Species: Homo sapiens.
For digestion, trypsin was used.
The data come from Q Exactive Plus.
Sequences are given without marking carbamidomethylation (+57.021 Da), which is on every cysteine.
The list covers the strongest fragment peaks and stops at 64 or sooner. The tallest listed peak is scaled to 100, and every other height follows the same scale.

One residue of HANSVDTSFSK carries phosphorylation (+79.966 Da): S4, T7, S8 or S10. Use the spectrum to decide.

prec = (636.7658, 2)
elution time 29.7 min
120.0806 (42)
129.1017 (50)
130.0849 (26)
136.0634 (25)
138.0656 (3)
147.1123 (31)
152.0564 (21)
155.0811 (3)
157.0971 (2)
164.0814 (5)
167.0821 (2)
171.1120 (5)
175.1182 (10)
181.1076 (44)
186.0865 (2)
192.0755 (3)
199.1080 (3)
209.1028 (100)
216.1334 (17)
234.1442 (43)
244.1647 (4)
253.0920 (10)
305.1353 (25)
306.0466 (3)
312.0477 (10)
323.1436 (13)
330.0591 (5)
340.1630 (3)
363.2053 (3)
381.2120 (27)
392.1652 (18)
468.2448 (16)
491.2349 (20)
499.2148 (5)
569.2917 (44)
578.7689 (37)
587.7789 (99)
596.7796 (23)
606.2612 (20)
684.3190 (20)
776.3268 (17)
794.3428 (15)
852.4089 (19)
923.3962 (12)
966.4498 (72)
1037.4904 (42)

The modified residue is S4: HANS[+79.9663]VDTSFSK. The ions y(5) at 569.2917 and y(6) at 684.3190 fit S4 and not T7. y(4) at 468.2448, y(5) at 569.2917 and y(6) at 684.3190 can be matched with the modification on S4, but not with it on S8. Placement on S4 fits y(2) at 234.1442, y(3) at 381.2120 and y(5) at 569.2917; placement on S10 does not.

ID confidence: almost certain
Fragment assignments:
120.0806: Imm-F
129.1017: y(1)-H2O
130.0849: y(1)-NH3
147.1123: y(1)
181.1076: a(2)
186.0865: internal AN
209.1028: b(2)
216.1334: y(2)-H2O
234.1442: y(2)
305.1353: b(3)-H2O
323.1436: b(3)
363.2053: y(3)-H2O
381.2120: y(3)
392.1652: b(4)-H3PO4
468.2448: y(4)
491.2349: b(5)-H3PO4
569.2917: y(5)
587.7789: parent-H3PO4^2
606.2612: b(6)-H3PO4
684.3190: y(6)
794.3428: b(8)-H3PO4
852.4089: y(8)-H3PO4
966.4498: y(9)-H3PO4
1037.4904: y(10)-H3PO4